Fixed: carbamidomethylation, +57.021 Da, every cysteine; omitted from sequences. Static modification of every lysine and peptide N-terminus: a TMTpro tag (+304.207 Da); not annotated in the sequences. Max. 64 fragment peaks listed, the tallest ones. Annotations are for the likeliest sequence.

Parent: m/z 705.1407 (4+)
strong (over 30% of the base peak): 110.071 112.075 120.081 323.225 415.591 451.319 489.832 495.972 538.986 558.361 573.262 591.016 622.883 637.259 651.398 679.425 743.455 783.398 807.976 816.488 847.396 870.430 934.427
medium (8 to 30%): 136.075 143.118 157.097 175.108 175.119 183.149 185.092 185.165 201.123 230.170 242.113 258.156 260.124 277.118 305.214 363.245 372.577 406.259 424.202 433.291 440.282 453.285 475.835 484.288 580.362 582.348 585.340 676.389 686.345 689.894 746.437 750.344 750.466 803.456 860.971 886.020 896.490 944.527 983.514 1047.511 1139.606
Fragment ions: 120.08 [imm F] | 305.21 [whole tag] | 451.32 [y1] | 484.29 [b3++] | 580.36 [y2] | 582.35 [b5++] | 651.40 [y3] | 689.89 [b7++] | 746.44 [b8++] | 750.47 [y4] | 803.46 [b9++] | 860.97 [b10++] | 896.49 [b11++] | 983.51 [y15++]
Putative peptide: KDDPVTNLNN[Deamidated]AFEVAEK
Confidence in the match: strong
Alternative assignments: KDDPVTNLN[Deamidated]NAFEVAEK - very weak
These differ only in where the modification sits.
PTMs: deamidation on N10 | Monoisotopic mass: 2816.5378 Da | Share of listed intensity explained: 19% | Bonds covered: 12 of 16 | Taxon: Homo sapiens | Observed mass: 2816.534 Da | Residues the ladder does not order: K1-D2, P4-V5, T6-N7, F12-E13

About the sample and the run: Sample from Homo sapiens. The enzyme used for digestion was trypsin. Fragment spectra were generated by HCD and measured on Orbitrap Exploris 480.